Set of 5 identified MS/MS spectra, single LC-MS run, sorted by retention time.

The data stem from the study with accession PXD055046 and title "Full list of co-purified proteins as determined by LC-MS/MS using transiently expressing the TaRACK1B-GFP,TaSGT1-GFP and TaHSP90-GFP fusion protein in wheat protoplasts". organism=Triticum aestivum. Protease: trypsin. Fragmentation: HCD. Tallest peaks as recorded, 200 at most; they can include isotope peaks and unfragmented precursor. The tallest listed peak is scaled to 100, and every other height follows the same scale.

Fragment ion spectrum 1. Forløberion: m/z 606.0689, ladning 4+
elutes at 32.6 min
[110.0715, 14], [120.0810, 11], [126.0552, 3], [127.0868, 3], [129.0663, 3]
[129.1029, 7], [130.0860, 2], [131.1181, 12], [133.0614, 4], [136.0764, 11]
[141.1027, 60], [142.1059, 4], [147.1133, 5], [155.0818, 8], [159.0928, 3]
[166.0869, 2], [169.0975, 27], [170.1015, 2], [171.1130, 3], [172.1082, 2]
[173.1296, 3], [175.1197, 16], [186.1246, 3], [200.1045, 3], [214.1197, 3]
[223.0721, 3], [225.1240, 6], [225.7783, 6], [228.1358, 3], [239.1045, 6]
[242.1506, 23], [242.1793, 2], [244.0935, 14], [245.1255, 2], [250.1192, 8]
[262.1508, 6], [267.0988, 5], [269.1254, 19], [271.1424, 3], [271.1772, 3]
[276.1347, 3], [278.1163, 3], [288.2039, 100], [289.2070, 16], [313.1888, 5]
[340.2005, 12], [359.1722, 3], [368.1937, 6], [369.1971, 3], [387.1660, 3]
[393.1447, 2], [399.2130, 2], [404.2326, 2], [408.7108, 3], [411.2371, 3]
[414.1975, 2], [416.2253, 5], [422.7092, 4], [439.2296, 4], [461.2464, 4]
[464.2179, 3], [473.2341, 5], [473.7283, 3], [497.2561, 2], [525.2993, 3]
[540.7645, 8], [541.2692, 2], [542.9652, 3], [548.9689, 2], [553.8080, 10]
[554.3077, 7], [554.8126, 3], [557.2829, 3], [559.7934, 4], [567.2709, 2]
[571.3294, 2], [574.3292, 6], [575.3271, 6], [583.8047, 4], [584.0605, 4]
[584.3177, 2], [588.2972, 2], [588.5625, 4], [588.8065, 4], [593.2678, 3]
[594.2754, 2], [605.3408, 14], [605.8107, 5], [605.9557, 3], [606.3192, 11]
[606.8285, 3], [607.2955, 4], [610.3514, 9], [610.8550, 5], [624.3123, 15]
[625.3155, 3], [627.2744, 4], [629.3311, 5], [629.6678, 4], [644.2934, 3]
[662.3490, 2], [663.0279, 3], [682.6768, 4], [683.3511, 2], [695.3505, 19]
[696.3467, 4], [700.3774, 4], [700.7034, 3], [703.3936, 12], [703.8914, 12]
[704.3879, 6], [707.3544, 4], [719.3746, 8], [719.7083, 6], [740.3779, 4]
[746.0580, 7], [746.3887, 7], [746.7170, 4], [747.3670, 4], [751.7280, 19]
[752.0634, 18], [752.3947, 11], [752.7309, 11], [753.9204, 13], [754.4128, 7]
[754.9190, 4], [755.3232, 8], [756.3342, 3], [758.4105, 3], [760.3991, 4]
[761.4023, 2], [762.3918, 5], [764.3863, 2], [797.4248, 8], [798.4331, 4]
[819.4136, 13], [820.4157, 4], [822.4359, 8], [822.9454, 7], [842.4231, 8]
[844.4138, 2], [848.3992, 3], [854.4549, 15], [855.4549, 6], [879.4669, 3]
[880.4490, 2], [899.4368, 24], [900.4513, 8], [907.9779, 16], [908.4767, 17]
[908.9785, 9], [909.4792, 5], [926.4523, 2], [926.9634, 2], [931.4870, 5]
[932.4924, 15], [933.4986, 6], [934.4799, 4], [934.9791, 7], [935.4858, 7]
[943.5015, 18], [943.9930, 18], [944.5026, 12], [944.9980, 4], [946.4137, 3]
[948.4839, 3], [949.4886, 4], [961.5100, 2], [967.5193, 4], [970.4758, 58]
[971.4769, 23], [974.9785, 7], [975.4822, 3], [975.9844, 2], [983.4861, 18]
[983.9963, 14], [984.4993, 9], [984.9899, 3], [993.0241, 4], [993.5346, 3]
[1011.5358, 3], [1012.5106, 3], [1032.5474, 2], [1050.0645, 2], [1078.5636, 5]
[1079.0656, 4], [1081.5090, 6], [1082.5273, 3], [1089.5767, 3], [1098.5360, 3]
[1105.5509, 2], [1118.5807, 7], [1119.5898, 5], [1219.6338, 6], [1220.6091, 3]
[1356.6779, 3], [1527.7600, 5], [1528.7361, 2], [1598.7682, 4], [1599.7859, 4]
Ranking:
#1 APPGNVAGNHTWIGPPQRPADLR - high
Elemental formula: C107H165N35O30
Calculated mass: 2420.2462 Da
Bonds covered: 16 of 22
Observed mass: 2420.246 Da
Fragment assignments:
288.2039,y2
141.1027,a2
169.0975,b2
751.7280,y21³⁺
269.1254,internal-PGN
943.5015,y17²⁺
752.0634,y21³⁺ iso1
908.4767,y16²⁺ iso1
907.9779,y16²⁺
289.2070,y2 iso1
175.1197,y1
110.0715,imm(H)
753.9204,y13²⁺
703.3936,y12²⁺
703.8914,y12²⁺ iso1
752.3947,y21³⁺ iso2
752.7309,y21³⁺ iso3
553.8080,y10²⁺
610.3514,y11²⁺
908.9785,y16²⁺ iso2
719.3746,y20³⁺
822.4359,y14²⁺
935.4858,y17-NH3²⁺ iso1
554.3077,y10²⁺ iso1
934.9791,y17-NH3²⁺
1118.5807,y21-NH3²⁺
368.1937,internal-PGNV
704.3879,y12²⁺ iso2
719.7083,y20³⁺ iso1
1078.5636,y20²⁺
629.3311,y17³⁺
610.8550,y11²⁺ iso1
909.4792,y16²⁺ iso3
700.3774,y19³⁺
1079.0656,y20²⁺ iso1
629.6678,y17³⁺ iso1
993.0241,y18²⁺
934.4799,y17-H2O²⁺
142.1059,a2 iso1
439.2296,internal-PGNVA
271.1424,internal-GNV
993.5346,y18²⁺ iso1
879.4669,y15²⁺
228.1358,internal-VAG
1089.5767,y10-NH3
525.2993,y9²⁺
271.1772,y2-NH3
159.0928,imm(W)
554.8126,y10²⁺ iso2
369.1971,internal-PGNV iso1
662.3490,y18³⁺
1050.0645,y19²⁺
1032.5474,y9-NH3
170.1015,b2 iso1
571.3294,y5
Further peaks fit a co-eluting peptide: NYDEILAQSR, 2+, precursor 604.80. Ions: y2 262.1508, b2 278.1163, b3 393.1447, y4 461.2464, y5 574.3292, y8 931.4870

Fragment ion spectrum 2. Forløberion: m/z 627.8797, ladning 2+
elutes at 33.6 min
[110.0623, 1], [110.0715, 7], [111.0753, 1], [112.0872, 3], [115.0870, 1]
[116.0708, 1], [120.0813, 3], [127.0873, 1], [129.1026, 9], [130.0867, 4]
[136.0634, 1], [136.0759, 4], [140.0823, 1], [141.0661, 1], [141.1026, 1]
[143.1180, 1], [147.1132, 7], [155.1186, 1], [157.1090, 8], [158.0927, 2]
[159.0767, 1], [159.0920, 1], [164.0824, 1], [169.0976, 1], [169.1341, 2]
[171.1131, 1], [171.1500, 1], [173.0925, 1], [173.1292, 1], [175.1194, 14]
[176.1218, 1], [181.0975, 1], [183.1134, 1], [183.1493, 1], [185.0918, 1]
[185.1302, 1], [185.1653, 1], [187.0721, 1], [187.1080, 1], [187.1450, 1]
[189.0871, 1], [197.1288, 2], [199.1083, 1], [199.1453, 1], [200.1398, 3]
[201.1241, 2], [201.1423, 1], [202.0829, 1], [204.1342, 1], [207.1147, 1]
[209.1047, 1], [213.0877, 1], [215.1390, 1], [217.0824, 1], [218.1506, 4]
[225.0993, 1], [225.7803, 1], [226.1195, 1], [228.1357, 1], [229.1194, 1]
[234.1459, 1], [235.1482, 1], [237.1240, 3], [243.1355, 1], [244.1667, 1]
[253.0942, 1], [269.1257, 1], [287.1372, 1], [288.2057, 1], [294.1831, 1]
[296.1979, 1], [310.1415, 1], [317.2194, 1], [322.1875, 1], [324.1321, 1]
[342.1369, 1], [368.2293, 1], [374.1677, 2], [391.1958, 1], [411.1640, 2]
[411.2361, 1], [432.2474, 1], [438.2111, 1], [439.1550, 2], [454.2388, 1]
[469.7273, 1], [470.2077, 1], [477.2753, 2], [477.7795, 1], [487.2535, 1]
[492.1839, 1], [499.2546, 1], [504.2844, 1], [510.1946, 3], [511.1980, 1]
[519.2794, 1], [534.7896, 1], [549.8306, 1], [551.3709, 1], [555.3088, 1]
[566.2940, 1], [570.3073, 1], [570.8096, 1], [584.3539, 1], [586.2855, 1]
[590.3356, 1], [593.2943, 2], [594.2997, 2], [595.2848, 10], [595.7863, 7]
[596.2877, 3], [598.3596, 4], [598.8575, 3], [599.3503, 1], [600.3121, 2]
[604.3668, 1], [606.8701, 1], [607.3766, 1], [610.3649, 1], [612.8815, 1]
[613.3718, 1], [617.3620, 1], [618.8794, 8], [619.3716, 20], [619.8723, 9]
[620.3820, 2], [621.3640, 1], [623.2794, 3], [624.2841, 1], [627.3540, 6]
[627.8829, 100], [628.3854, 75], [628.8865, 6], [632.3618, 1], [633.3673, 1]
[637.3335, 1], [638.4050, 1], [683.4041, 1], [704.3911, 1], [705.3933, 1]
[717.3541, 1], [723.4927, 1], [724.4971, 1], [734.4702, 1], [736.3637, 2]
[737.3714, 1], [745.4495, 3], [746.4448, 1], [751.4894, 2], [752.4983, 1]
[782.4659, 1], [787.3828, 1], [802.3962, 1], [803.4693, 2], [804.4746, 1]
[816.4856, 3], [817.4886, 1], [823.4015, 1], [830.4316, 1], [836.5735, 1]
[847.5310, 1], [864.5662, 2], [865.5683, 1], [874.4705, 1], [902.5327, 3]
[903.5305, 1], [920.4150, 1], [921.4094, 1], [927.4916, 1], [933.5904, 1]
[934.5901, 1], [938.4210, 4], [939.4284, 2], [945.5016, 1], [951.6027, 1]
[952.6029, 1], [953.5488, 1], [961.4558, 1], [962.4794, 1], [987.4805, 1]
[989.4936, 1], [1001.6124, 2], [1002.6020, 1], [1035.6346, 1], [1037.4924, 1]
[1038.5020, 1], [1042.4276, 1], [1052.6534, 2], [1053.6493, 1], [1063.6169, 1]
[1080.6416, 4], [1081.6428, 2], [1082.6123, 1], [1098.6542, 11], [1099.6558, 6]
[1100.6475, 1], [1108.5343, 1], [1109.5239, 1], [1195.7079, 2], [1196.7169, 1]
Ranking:
#1 RPVVVSILSER - high
Elemental formula: C55H99N17O16
Calculated mass: 1253.7456 Da
Bonds covered: 10 of 10
Observed mass: 1253.745 Da
Fragment assignments:
627.8829,precursor²⁺
628.3854,precursor²⁺ iso1
619.3716,precursor-NH3²⁺
175.1194,y1
1098.6542,y10
619.8723,precursor-NH3²⁺ iso1
618.8794,precursor-H2O²⁺
157.1090,y1-H2O
1099.6558,y10 iso1
628.8865,precursor²⁺ iso2
1080.6416,b10
112.0872,imm(R-NH3)
902.5327,y8
864.5662,b8
1052.6534,a10
751.4894,b7
158.0927,y1-NH3
1081.6428,b10 iso1
374.1677,y3-NH3
803.4693,y7
1001.6124,y9
951.6027,b9
704.3911,y6
836.5735,a8
638.4050,b6
296.1979,internal-PVV
723.4927,a7
903.5305,y8 iso1
1053.6493,a10 iso1
865.5683,b8 iso1
1063.6169,b10-NH3
287.1372,y2-NH3
752.4983,b7 iso1
952.6029,b9 iso1
176.1218,y1 iso1
551.3709,b5
549.8306,y10²⁺
487.2535,y4-NH3
933.5904,b9-H2O
391.1958,y3
734.4702,b7-NH3
847.5310,b8-NH3
504.2844,y4
617.3620,y5
804.4746,y7 iso1
621.3640,b6-NH3
934.5901,b9-H2O iso1
599.3503,y5-H2O
705.3933,y6 iso1
724.4971,a7 iso1
Further peaks fit a co-eluting peptide: DADHALLSDVAK, 2+, precursor 627.82. Ions: y1 147.1132, b2 187.0721, y2 218.1506, y3 317.2194, y4 432.2474, b4 439.1550, b5 510.1946, y5 519.2794, b6 623.2794, y6 632.3618, b7 736.3637, y7 745.4495, y8 816.4856, b8 823.4015, b9 938.4210, y9 953.5488, b10 1037.4924, b11 1108.5343

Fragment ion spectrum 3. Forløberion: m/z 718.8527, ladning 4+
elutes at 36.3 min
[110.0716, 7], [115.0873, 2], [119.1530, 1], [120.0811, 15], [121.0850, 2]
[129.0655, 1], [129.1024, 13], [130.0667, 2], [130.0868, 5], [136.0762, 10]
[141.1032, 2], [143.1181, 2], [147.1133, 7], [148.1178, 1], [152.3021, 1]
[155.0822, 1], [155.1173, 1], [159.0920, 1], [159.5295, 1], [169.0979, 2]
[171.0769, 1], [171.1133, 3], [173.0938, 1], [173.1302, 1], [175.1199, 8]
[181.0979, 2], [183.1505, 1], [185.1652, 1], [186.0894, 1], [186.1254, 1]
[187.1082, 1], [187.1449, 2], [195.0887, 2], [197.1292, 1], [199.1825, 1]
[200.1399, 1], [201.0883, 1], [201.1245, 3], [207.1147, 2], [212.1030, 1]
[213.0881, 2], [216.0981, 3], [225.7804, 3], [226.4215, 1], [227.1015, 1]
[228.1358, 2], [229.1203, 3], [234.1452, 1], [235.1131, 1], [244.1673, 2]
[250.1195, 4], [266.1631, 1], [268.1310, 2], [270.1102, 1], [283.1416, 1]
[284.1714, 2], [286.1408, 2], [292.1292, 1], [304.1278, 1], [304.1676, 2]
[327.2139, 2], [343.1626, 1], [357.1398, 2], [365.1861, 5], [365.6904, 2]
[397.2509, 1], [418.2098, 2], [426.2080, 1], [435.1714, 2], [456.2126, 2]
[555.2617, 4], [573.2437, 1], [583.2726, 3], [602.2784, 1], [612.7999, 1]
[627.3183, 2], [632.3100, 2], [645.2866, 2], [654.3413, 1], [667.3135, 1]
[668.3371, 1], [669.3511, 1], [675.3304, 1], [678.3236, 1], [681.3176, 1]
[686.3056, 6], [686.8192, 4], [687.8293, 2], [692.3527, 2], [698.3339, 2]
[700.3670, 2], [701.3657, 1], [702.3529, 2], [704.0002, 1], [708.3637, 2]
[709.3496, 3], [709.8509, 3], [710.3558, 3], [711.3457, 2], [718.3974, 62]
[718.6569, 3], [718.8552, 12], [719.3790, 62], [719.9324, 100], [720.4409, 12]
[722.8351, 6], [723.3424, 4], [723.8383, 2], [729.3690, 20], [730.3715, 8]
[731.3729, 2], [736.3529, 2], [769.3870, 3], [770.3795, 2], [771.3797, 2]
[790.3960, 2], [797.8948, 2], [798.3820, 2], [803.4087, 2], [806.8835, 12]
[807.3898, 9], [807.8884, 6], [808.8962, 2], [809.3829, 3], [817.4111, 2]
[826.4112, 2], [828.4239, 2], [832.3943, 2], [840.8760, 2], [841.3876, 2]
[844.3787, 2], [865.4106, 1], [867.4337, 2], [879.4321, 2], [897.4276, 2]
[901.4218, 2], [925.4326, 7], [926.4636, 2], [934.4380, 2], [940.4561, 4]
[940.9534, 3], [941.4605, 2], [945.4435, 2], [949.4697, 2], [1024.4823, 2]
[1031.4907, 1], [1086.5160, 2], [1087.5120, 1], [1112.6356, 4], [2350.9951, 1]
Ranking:
#1 RGPDELTGPYKDDPAPTSFVPGAGYHK - high
Elemental formula: C129H190N34O41
Calculated mass: 2871.3828 Da
Bonds covered: 15 of 26
Observed mass: 2871.382 Da
Fragment assignments:
729.3690,y7
120.0811,imm(F)
129.1024,y1-H2O
806.8835,b15²⁺
718.8552,precursor⁴⁺
136.0762,imm(Y)
807.3898,b15²⁺ iso1
730.3715,y7 iso1
110.0716,imm(H)
147.1133,y1
722.8351,b13²⁺
807.8884,b15²⁺ iso2
365.1861,y7²⁺
130.0868,y1-NH3
555.2617,b5
940.4561,b18-H2O²⁺
723.3424,b13²⁺ iso1
940.9534,b18-H2O²⁺ iso1
809.3829,b24³⁺
769.3870,b7
1086.5160,b10
365.6904,y7²⁺ iso1
731.3729,y7 iso2
826.4112,b8
941.4605,b18-H2O²⁺ iso2
284.1714,y2
632.3100,y6
828.4239,y8
798.3820,b15-NH3²⁺
723.8383,b13²⁺ iso2
790.3960,b23³⁺
268.1310,internal-PTS-H2O
897.4276,b17-NH3²⁺
286.1408,internal-PTS
121.0850,imm(F) iso1
1087.5120,b10 iso1
426.2080,b4
292.1292,internal-AGY
668.3371,b6
283.1416,internal-PGAG
266.1631,y2-H2O
270.1102,internal-GPD
148.1178,y1 iso1

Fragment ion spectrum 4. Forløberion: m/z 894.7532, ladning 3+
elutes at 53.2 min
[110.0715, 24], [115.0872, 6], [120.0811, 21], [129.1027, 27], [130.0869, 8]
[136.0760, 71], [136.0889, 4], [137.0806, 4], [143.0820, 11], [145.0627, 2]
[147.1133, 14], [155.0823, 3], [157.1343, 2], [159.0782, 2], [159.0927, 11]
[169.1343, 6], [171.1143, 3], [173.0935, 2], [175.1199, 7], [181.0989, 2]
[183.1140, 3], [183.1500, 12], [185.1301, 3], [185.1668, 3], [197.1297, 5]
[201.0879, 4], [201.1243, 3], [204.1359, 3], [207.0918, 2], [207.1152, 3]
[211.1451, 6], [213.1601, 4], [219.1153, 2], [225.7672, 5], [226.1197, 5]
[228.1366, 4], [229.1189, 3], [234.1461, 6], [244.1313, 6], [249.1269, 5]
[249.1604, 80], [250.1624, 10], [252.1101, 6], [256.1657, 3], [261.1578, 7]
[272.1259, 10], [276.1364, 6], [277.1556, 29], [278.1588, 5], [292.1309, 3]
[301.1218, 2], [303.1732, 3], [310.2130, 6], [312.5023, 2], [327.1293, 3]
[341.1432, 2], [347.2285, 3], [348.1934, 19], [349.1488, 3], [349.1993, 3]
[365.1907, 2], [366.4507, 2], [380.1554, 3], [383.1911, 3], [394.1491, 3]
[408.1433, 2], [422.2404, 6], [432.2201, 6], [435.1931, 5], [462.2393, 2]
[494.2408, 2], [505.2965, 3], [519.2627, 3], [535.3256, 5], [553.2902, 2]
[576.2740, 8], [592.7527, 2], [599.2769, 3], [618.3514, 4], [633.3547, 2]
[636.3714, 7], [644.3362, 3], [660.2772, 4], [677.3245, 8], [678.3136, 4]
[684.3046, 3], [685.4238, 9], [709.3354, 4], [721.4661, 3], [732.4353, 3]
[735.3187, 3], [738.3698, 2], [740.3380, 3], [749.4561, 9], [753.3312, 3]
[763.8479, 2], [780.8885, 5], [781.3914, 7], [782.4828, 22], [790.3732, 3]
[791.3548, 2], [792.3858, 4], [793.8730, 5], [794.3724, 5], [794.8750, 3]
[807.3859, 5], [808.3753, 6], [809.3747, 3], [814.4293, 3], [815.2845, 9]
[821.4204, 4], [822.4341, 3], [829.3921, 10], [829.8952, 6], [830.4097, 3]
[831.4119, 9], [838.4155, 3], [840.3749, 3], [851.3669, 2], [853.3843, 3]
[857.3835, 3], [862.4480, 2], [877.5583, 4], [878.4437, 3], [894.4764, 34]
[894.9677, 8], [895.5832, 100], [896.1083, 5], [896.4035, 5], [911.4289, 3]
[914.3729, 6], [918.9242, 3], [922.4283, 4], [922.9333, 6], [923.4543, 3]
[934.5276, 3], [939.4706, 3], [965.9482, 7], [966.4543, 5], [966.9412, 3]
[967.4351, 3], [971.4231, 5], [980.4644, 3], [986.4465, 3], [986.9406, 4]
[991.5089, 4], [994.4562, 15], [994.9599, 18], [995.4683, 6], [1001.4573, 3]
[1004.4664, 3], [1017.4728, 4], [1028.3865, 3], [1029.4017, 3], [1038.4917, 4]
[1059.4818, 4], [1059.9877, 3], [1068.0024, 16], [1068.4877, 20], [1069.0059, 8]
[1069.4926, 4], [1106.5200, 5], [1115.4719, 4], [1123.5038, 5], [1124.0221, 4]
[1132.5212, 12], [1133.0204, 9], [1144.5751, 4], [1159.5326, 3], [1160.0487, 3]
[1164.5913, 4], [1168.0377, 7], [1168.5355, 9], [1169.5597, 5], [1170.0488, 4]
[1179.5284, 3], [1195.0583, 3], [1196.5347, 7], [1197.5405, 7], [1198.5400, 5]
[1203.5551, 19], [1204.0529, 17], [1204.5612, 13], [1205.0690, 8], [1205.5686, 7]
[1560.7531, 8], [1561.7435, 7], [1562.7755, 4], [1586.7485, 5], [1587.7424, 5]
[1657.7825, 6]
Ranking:
#1 YIAAEFGSWASFRPQYMTGSGNNK - high
Elemental formula: C121H172N32O36S
Calculated mass: 2681.2333 Da
Bonds covered: 19 of 23
Observed mass: 2681.238 Da
Fragment assignments:
249.1604,a2
136.0760,imm(Y)
277.1556,b2
129.1027,y1-H2O
120.0811,imm(F)
348.1934,b3
1203.5551,y22²⁺
994.9599,y18²⁺ iso1
1204.0529,y22²⁺ iso1
1068.0024,y19²⁺
994.4562,y18²⁺
147.1133,y1
1204.5612,y22²⁺ iso2
1132.5212,y20²⁺
143.0820,internal-AA
159.0927,imm(W)
829.3921,y15²⁺
272.1259,internal-AAE
250.1624,a2 iso1
1133.0204,y20²⁺ iso1
1168.5355,y21²⁺ iso1
576.2740,y6
130.0869,y1-NH3
677.3245,y7
1205.0690,y22²⁺ iso3
261.1578,y2
965.9482,y17²⁺
1168.0377,y21²⁺
1197.5405,y11 iso1
1196.5347,y11
808.3753,y8
432.2201,y4
995.4683,y18²⁺ iso2
1657.7825,y15
922.9333,y16²⁺ iso1
244.1313,y2-NH3
829.8952,y15²⁺ iso1
115.0872,internal-AA-CO
793.8730,y14²⁺
278.1588,b2 iso1
226.1197,internal-PQ
971.4231,y9
1586.7485,y14
1123.5038,y20-H2O²⁺
1587.7424,y14 iso1
966.4543,y17²⁺ iso1
794.3724,y14²⁺ iso1
1198.5400,y11 iso2
137.0806,imm(Y) iso1
922.4283,y16²⁺
201.0879,internal-AE
1124.0221,y20-NH3²⁺
792.3858,b14²⁺
1059.4818,y19-NH3²⁺
794.8750,y14²⁺ iso2
1159.5326,y21-NH3²⁺
519.2627,y5
256.1657,internal-IAA
1059.9877,y19-NH3²⁺ iso1
1179.5284,y11-NH3
809.3747,y8 iso1
1195.0583,y22-NH3²⁺
185.1301,internal-IA
349.1993,b3 iso1
292.1309,internal-QY
157.1343,internal-IA-CO
173.0935,internal-AE-CO
145.0627,internal-GS
159.0782,internal-AS

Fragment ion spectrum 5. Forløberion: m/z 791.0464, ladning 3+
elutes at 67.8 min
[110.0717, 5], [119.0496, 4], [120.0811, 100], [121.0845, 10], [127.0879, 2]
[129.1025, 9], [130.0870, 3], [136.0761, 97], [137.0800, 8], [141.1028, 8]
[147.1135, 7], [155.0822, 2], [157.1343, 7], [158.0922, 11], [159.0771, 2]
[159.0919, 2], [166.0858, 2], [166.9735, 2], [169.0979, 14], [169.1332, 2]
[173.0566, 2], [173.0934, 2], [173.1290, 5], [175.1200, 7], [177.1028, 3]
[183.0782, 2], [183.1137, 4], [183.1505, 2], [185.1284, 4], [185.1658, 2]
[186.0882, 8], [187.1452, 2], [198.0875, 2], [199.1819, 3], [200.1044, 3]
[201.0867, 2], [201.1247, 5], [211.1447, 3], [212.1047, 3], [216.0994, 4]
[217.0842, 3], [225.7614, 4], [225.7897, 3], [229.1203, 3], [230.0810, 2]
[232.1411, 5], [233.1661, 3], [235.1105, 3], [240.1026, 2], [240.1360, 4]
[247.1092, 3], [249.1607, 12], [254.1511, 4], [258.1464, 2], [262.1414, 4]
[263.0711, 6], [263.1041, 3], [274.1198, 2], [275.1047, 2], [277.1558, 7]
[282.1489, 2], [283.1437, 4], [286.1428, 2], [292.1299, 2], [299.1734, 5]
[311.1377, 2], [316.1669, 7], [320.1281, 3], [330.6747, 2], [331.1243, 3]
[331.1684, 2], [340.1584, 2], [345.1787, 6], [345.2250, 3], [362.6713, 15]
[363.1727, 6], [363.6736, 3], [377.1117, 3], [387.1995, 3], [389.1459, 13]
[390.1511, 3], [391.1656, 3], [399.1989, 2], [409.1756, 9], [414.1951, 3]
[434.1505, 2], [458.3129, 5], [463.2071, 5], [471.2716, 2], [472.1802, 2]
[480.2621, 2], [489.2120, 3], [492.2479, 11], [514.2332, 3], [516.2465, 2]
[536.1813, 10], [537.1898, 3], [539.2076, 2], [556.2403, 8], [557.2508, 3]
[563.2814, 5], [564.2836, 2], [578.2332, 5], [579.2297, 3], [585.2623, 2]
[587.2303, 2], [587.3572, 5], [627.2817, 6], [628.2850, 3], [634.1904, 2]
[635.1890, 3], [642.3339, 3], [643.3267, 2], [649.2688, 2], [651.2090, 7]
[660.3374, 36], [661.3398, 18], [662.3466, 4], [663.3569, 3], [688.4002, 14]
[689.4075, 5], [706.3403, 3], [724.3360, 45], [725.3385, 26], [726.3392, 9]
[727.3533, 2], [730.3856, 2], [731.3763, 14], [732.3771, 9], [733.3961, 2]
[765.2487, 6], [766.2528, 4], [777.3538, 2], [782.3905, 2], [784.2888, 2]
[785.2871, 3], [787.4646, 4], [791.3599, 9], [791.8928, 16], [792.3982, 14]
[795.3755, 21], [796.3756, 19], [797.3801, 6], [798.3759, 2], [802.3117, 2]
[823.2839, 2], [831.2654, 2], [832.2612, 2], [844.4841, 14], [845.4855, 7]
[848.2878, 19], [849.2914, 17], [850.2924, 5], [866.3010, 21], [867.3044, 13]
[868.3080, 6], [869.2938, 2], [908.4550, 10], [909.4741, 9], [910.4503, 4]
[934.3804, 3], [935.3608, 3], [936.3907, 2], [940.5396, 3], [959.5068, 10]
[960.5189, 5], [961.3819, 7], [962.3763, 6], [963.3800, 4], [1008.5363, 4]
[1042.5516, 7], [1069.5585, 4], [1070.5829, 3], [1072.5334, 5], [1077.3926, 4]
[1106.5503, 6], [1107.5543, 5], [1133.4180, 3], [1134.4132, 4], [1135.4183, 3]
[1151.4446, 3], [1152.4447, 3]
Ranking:
#1 NALDFNDFGATVM[+15.9949]DGVTELLGR - high
Elemental formula: C102H159N27O36S
Calculated mass: 2370.1162 Da
Bonds covered: 13 of 21
Observed mass: 2370.117 Da
Fragment assignments:
120.0811,imm(F)
844.4841,y8
688.4002,y6
158.0922,a2
121.0845,imm(F) iso1
959.5068,y9
186.0882,b2
845.4855,y8 iso1
175.1200,y1
1042.5516,y10-CH4SO
1106.5503,y10
1107.5543,y10 iso1
689.4075,y6 iso1
232.1411,y2
960.5189,y9 iso1
299.1734,b3
458.3129,y4
587.3572,y5
240.1360,internal-GVT-H2O
787.4646,y7
345.2250,y3
414.1951,b4
782.3905,y15-H2O²⁺
282.1489,b3-NH3
480.2621,y9²⁺
258.1464,internal-GVT